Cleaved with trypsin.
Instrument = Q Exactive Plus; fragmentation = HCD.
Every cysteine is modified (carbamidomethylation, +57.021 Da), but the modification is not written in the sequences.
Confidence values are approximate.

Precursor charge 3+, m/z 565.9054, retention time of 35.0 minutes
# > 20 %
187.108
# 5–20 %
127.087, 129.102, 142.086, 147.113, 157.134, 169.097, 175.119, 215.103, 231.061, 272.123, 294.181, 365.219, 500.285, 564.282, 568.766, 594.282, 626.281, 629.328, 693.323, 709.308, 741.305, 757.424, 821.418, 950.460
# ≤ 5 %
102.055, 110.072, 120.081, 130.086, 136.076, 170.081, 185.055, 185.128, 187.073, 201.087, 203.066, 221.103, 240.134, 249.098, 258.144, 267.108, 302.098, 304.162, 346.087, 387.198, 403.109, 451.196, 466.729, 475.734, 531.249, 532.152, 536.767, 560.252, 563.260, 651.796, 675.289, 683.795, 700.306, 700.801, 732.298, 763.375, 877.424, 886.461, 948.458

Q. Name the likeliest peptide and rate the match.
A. DVDDDGEEKELM(+15.99)ER 99%

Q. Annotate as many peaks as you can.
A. 102.06 [Imm-E], 175.12 [y1], 187.07 [int GE], 187.11 [a2], 203.07 [int DD-CO], 215.10 [b2], 231.06 [int DD], 240.13 [int EK-H2O], 258.14 [int EK], 302.10 [int DGE], 304.16 [y2], 346.09 [int DDD], 387.20 [y3-CH4SO], 403.11 [int DDDG], 451.20 [y3], 466.73 [y7-H2O 2+], 475.73 [y7 2+], 500.29 [y4-CH4SO], 531.25 [y8-H2O 2+], 536.77 [y9-CH4SO 2+], 560.25 [y9-NH3 2+], 564.28 [y4], 568.77 [y9 2+], 594.28 [y10-CH4SO 2+], 626.28 [y10 2+], 629.33 [y5-CH4SO], 651.80 [y11-CH4SO 2+], 683.80 [y11 2+], 693.32 [y5], 709.31 [y12-CH4SO 2+], 732.30 [y12-H2O 2+], 741.31 [y12 2+], 757.42 [y6-CH4SO], 821.42 [y6], 886.46 [y7-CH4SO], 950.46 [y7]

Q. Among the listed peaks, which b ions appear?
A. b2.